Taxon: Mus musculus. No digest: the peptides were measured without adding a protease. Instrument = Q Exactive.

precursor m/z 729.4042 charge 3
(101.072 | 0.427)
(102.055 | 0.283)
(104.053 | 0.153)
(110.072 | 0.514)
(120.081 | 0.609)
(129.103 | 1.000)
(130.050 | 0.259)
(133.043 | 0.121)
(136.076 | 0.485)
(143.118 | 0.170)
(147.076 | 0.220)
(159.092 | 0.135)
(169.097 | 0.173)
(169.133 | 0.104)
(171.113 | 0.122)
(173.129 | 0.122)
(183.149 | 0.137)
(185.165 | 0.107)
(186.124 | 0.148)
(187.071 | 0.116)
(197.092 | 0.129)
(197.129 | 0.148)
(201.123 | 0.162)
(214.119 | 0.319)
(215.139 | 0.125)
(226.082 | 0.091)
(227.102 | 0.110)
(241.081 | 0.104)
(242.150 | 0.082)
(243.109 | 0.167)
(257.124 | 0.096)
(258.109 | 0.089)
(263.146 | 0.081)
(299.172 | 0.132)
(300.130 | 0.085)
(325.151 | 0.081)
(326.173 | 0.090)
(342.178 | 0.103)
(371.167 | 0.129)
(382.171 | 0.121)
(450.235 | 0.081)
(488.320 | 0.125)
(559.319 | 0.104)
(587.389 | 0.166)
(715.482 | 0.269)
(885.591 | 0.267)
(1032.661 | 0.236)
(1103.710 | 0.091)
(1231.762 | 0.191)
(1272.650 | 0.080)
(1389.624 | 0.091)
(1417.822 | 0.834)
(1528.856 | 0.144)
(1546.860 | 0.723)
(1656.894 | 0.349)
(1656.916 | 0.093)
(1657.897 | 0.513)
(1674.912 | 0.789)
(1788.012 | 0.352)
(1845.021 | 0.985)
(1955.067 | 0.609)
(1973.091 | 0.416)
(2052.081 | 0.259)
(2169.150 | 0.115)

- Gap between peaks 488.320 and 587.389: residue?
  The match is valine (V): gap 99.069, residue mass 99.068.

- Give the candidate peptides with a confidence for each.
  - VNQGLQEGEQAFGIKVRSIL: almost certain

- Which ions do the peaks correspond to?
  101.072: immonium Q | 102.055: immonium E | 120.081: immonium F | 143.118: GL-CO internal | 171.113: GL internal | 173.129: SI-CO internal | 186.124: a2 | 187.071: EG internal | 197.092: b2-NH3 | 201.123: SI internal | 214.119: b2 | 242.150: LQ internal | 243.109: NQ internal | 258.109: QE internal | 299.172: QGL internal | 300.130: NQG internal | 325.151: b3-NH3 | 342.178: b3 | 382.171: b4-NH3 | 488.320: y4 | 587.389: y5 | 715.482: y6 | 885.591: y8 | 1032.661: y9 | 1103.710: y10 | 1231.762: y11 | 1417.822: y13 | 1528.856: y14-H2O | 1546.860: y14 | 1656.916: y15-H2O | 1657.897: y15-NH3 | 1674.912: y15 | 1788.012: y16 | 1845.021: y17 | 1955.067: y18-H2O | 1973.091: y18

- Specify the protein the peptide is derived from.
  Adenosine deaminase (Ada, P03958), residues 133 to 152.

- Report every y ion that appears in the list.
  y4, y5, y6, y8, y9, y10, y11, y13, y14, y15, y16, y17 and y18.

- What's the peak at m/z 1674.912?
  That's y15 at m/z 1674.912, in other words the last 15 residues (QEGEQAFGIKVRSIL), charge 1+.